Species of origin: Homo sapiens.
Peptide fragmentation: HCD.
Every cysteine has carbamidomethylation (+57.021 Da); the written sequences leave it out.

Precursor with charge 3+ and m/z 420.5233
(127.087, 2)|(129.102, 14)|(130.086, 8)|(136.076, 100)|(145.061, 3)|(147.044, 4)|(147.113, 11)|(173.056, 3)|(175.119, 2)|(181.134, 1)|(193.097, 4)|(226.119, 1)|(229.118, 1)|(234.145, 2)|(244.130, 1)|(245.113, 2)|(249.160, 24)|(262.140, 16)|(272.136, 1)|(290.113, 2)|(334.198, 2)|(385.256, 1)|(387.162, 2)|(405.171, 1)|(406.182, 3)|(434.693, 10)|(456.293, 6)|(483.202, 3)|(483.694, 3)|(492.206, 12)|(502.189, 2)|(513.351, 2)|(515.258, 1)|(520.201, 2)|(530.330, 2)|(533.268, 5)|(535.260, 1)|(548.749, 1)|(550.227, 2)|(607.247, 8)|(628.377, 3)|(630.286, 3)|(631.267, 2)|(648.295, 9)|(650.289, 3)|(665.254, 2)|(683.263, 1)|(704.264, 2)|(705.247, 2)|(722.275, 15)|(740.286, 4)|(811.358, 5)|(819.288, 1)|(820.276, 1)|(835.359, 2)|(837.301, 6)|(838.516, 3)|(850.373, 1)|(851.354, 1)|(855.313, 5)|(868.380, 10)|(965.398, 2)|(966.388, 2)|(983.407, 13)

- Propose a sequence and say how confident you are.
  {"YLDGYDRDDK": "99%"}

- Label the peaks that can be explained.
  129.102 -> y(1)-H2O, 130.086 -> y(1)-NH3, 136.076 -> immonium Y, 145.061 -> int DG-CO, 147.113 -> y(1), 173.056 -> int DG, 229.118 -> int LD, 244.130 -> y(2)-H2O, 245.113 -> y(2)-NH3, 249.160 -> a(2), 262.140 -> y(2), 272.136 -> int DR, 387.162 -> int DRD, 406.182 -> y(6)(2+), 434.693 -> y(7)(2+), 483.202 -> y(8)-H2O(2+), 483.694 -> y(8)-NH3(2+), 492.206 -> y(8)(2+), 502.189 -> int DRDD, 515.258 -> y(4)-H2O, 533.268 -> y(4), 548.749 -> y(9)(2+), 550.227 -> int YDRD, 630.286 -> y(5)-H2O, 631.267 -> y(5)-NH3, 648.295 -> y(5), 811.358 -> y(6), 850.373 -> y(7)-H2O, 851.354 -> y(7)-NH3, 868.380 -> y(7), 965.398 -> y(8)-H2O, 966.388 -> y(8)-NH3, 983.407 -> y(8)

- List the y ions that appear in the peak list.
  y1, y2, y4, y5, y6, y7, y8 and y9.

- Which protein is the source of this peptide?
  Acidic leucine-rich nuclear phosphoprotein 32 family member A (ANP32A, P39687), residues 144 to 153.

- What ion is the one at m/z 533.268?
  m/z 533.268, ion y(4), the last 4 residues (RDDK), charge 1+.

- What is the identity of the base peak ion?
  The peak at m/z 136.076 is assigned to immonium Y, which represents the immonium ion of tyrosine.